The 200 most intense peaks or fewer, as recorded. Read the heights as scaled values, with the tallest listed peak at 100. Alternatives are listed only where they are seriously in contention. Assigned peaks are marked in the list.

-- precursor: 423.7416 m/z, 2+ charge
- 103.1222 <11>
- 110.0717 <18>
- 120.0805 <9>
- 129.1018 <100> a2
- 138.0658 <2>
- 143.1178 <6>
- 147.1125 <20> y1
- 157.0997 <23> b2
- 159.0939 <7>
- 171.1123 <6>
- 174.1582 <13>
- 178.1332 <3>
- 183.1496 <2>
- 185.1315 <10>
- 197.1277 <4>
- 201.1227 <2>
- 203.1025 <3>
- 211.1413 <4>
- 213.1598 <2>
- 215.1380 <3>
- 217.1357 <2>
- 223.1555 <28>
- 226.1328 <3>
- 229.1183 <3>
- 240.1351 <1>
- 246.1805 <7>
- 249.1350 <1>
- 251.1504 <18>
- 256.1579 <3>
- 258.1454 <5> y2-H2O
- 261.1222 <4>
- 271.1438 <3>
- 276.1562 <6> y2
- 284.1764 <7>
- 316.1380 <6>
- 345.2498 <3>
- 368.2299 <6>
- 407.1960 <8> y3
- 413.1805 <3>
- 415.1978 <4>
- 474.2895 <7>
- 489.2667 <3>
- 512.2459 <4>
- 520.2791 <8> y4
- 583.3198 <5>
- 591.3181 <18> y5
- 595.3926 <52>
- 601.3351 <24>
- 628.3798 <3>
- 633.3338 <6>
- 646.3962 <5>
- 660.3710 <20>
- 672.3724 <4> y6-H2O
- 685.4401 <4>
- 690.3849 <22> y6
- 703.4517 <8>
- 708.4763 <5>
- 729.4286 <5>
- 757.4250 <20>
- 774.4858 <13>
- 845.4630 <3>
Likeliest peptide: GVVALMEK, probability 99%
Modified residues: none | Chemical formula: C37H67N9O11S | Calculated mass: 845.4681 Da | Precursor error: +0.7 ppm | Cleavages seen: 6 of 7 | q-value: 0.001 | Neutral mass: 845.469 Da | Order not fixed by the main ion series: G1-V2

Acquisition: Protein digestion was performed with trypsin.